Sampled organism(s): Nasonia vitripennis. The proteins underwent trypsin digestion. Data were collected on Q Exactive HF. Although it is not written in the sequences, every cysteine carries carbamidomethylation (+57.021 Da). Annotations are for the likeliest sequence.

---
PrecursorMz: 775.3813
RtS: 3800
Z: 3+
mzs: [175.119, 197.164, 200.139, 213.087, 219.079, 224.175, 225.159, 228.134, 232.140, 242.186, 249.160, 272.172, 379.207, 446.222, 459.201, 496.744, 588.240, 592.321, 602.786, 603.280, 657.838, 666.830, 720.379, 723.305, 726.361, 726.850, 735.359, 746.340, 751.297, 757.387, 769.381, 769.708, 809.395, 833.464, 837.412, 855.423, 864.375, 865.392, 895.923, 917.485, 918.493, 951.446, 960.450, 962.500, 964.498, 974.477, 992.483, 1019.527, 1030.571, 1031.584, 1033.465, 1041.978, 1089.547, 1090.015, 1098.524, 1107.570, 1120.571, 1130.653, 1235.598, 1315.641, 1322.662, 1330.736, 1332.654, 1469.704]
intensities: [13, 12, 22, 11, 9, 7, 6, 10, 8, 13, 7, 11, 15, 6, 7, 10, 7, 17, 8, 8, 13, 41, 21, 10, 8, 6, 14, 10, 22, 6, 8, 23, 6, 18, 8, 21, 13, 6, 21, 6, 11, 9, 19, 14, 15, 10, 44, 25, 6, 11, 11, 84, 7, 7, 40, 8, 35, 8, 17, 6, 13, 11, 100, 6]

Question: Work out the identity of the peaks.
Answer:
m/z 175.119: y1 +R
m/z 232.140: y2 +G
m/z 379.207: y3 +F
m/z 592.321: y5 +NV
m/z 720.379: y6 +Q
m/z 833.464: y7 +L
m/z 962.500: y8 +E
m/z 1019.527: y9 +G
m/z 1120.571: y10 +T
m/z 1235.598: y11 +D
m/z 1332.654: y12 +P
m/z 666.830: y12(2+)
m/z 1469.704: y13 +H
m/z 735.359: y13(2+)
m/z 895.923: y16(2+) +SSF
m/z 960.450: y17(2+) +E
m/z 1041.978: y18(2+) +Y
m/z 1098.524: y19(2+) +L
m/z 242.186: b2 +KL
m/z 855.423: b7
m/z 992.483: b8 +H
m/z 496.744: b8(2+)
m/z 1089.547: b9 +P
m/z 602.786: b10(2+) +D
m/z 746.340: b13(2+) +TGE
m/z 1315.641: y12-NH3
m/z 726.361: y13-H2O(2+)
m/z 726.850: y13-NH3(2+)
m/z 951.446: y17-H2O(2+)
m/z 1033.465: y18-NH3(2+)
m/z 1090.015: y19-NH3(2+)
m/z 224.175: b2-H2O
m/z 225.159: b2-NH3
m/z 837.412: b7-H2O
m/z 974.477: b8-H2O
m/z 769.381: precursor-H2O(3+)
m/z 769.708: precursor-NH3(3+)
m/z 213.087: internal PD
m/z 459.201: internal SSFH

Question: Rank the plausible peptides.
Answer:
1. KLYESSFHPDTGELQNVFGR, 99%

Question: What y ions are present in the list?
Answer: y1, y2, y3, y5, y6, y7, y8, y9, y10, y11, y12, y13, y16, y17, y18 and y19.

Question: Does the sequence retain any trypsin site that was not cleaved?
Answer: 1, on the C-terminal side of K1.